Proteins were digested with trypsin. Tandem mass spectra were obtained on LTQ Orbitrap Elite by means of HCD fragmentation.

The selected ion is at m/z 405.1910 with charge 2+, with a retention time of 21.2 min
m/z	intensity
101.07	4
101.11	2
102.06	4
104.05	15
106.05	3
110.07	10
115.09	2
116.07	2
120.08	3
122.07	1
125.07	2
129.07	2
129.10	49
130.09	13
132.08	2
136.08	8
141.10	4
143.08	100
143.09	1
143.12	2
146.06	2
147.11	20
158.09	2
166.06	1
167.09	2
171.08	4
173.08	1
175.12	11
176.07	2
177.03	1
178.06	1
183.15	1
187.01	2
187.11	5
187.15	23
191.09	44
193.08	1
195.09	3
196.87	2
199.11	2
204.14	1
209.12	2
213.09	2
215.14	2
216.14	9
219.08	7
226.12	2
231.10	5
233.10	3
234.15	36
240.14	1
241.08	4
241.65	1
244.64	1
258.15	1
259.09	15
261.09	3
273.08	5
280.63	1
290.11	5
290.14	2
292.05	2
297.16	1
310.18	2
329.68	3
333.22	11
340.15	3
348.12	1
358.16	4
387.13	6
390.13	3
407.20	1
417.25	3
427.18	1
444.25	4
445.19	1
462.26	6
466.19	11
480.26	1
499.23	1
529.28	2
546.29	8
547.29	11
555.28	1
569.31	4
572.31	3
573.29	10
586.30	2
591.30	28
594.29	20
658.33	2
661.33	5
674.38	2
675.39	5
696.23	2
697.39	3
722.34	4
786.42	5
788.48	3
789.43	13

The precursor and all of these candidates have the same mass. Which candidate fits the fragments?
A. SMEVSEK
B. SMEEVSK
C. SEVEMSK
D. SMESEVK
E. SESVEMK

Candidate B: SMEEVSK.

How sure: almost certain
Peak identities: 101.11: imm. K, 102.06: imm. E, 104.05: imm. M, 129.10: y(1)-H2O, 130.09: y(1)-NH3, 147.11: y(1), 191.09: a(2), 216.14: y(2)-H2O, 219.08: b(2), 234.15: y(2), 333.22: y(3), 340.15: internal EEV-H2O, 348.12: b(3), 358.16: internal EEV, 390.13: internal MEE, 444.25: y(4)-H2O, 445.19: internal EEVS, 462.26: y(4), 573.29: y(5)-H2O, 591.30: y(5), 722.34: y(6)